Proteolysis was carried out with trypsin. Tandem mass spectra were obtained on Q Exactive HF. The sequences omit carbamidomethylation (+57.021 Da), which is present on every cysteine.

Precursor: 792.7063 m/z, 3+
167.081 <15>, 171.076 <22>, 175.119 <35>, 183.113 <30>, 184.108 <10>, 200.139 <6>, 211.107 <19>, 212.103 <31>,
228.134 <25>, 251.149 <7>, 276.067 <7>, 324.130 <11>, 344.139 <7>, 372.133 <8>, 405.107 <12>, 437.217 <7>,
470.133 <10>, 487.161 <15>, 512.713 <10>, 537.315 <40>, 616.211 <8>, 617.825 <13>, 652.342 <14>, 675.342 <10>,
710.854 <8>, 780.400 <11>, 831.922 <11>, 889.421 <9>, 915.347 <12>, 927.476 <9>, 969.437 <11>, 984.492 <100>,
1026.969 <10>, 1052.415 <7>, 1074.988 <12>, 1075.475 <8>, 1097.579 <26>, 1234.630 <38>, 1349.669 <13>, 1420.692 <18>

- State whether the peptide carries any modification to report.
  No, none to report.

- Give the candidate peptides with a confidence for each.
  LNPNCDELADHIGFQDAYKR
Estimated probability: 99%
Lower-ranked matches: nothing close

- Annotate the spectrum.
  175.119 = y1; 184.108 = internal NP-CO; 200.139 = a2; 211.107 = b2-NH3; 212.103 = internal NP; 228.134 = b2; 251.149 = internal HI; 276.067 = internal CD; 324.130 = internal ADH; 372.133 = internal PNC; 405.107 = internal CDE; 437.217 = internal LADH; 487.161 = internal PNCD; 537.315 = y4; 617.825 = y10²⁺; 652.342 = y5; 675.342 = y11²⁺; 710.854 = y12²⁺; 780.400 = y6; 831.922 = y14²⁺; 889.421 = y15²⁺; 927.476 = y7; 969.437 = y16²⁺; 984.492 = y8; 1074.988 = y18²⁺; 1097.579 = y9; 1234.630 = y10; 1349.669 = y11; 1420.692 = y12